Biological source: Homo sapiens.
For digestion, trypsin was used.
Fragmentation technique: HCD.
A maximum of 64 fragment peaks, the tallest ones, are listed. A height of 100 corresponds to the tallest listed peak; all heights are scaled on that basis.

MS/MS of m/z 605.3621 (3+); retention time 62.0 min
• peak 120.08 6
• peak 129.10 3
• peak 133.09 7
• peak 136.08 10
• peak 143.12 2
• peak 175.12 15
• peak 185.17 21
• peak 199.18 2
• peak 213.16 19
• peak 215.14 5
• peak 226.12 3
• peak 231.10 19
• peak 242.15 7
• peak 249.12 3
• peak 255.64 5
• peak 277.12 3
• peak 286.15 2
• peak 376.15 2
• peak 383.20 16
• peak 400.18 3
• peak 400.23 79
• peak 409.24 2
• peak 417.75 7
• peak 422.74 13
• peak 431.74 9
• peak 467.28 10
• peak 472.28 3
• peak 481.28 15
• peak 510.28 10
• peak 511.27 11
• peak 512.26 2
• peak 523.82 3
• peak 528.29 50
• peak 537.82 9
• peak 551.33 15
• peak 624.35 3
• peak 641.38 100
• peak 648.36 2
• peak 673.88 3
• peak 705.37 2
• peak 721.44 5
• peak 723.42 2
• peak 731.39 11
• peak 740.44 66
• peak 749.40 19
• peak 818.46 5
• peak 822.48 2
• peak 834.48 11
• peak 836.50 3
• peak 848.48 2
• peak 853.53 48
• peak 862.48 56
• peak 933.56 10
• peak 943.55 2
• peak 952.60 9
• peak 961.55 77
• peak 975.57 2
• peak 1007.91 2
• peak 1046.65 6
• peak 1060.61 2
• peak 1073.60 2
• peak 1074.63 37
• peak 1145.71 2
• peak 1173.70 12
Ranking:
* GASRLYTLVLVLQPQR, probability 99%
PTMs: none | Theoretical neutral mass: 1813.0574 Da | Share of listed intensity explained: 83% | Bonds covered: 8 of 15 | Protein match: Oxidized purine nucleoside triphosphate hydrolase (NUDT1, P36639) | Organism: Homo sapiens
Peak annotations: 136.08 [immonium Y] | 175.12 [y1+] | 185.17 [int. LV-CO] | 213.16 [int. LV] | 215.14 [int. TL] | 226.12 [int. QP] | 242.15 [int. LQ] | 286.15 [y2-NH3+] | 383.20 [y3-NH3+] | 400.23 [y3+] | 422.74 [b8-H2O++] | 431.74 [b8++] | 472.28 [b9-H2O++] | 481.28 [b9++] | 510.28 [y4-H2O+] | 511.27 [y4-NH3+] | 528.29 [y4+] | 537.82 [b10++] | 641.38 [y5+] | 723.42 [y6-NH3+] | 731.39 [b7-H2O+] | 740.44 [y6+] | 749.40 [b7+] | 836.50 [y7-NH3+] | 853.53 [y7+] | 862.48 [b8+] | 952.60 [y8+] | 961.55 [b9+] | 1074.63 [b10+] | 1145.71 [a11+] | 1173.70 [b11+]